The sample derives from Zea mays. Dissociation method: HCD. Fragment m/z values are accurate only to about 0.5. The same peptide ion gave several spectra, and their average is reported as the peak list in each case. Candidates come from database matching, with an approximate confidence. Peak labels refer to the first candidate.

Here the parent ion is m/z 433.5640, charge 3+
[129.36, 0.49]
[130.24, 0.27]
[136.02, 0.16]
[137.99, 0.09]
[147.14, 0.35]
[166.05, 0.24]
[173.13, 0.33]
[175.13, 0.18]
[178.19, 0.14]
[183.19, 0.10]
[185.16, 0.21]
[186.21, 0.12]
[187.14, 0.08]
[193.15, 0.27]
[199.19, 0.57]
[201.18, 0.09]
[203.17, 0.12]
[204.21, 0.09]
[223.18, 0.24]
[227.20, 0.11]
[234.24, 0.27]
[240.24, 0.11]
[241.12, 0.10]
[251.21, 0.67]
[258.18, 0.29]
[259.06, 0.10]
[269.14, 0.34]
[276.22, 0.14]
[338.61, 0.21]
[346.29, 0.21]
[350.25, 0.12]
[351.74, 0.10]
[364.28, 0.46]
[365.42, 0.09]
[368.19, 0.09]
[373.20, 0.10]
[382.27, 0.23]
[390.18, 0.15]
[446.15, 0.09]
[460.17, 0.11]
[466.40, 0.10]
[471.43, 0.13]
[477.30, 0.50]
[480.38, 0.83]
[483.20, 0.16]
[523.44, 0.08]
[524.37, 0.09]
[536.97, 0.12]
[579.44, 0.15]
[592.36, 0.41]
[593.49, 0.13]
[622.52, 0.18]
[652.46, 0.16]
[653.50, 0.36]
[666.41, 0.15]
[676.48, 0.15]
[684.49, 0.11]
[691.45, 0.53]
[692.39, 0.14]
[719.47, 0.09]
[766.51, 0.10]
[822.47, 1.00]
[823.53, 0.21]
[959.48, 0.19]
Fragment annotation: 822.47 (y7 or b7); 480.38 (y8(2+)); 199.19 (a2); 691.45 (y6); 477.30 (y4); 592.36 (y5); 147.14 (y1); 258.18 (y2-H2O); 346.29 (y6(2+)); 959.48 (y8); 390.18 (y3); 276.22 (y2); 692.39 (y6 M+1); 536.97 (y9(2+)); 227.20 (b2); 373.20 (y3-NH3)
Ranked matches:
  ILLHMVDSNEK (near certain)
PTMs: none
Calculated monoisotopic mass: 1297.6700 Da
Share of listed intensity explained: 39%
Cleavages seen: 8 of 10
Order taken from the database: H4-M5